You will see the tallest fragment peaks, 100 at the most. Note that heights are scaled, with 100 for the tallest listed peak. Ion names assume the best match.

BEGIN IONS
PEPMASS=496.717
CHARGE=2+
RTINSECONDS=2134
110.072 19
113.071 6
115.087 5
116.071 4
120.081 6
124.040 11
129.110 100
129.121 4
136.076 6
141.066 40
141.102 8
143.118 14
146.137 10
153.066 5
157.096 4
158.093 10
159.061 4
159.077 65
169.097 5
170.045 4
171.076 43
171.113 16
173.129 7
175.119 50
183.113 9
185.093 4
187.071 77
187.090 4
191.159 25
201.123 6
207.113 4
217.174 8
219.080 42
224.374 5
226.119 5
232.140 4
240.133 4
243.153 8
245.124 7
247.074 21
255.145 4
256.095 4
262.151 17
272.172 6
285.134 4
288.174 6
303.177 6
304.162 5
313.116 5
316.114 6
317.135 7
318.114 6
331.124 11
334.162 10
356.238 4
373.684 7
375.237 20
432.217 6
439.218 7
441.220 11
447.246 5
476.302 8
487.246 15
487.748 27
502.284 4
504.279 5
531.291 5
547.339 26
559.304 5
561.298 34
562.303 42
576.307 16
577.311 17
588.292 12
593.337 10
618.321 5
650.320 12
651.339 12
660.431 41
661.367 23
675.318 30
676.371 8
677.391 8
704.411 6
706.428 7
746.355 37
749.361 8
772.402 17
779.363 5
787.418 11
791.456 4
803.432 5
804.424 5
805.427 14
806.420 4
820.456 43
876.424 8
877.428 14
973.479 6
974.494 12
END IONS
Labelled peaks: y1 175.119 | a2 219.080 | y6 746.355 | y5 675.318 | b2 247.074 | immonium H 110.072 | y4 588.292 | y3 441.220 | y1-NH3 158.093 | y6^2 373.684 | immonium F 120.081 | b3 318.114 | y2 304.162
Best hit: DMASFHER
Confidence: 0.99
Backbone bonds with an ion: 6 of 7; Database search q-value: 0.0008; Protein's organism: Homo sapiens

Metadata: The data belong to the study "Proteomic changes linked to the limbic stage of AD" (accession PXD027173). Sample origin: Homo sapiens. Experimental condition: material: brain tissue, entorhinal cortex; clinical group: Alzheimer's disease (Braak stage III-IV); extract: NAS-d3 chemical acetylation, unenriched peptides (global proteome and acetylome). The protease here was trypsin. How were the spectra acquired? On Q Exactive HF, using HCD.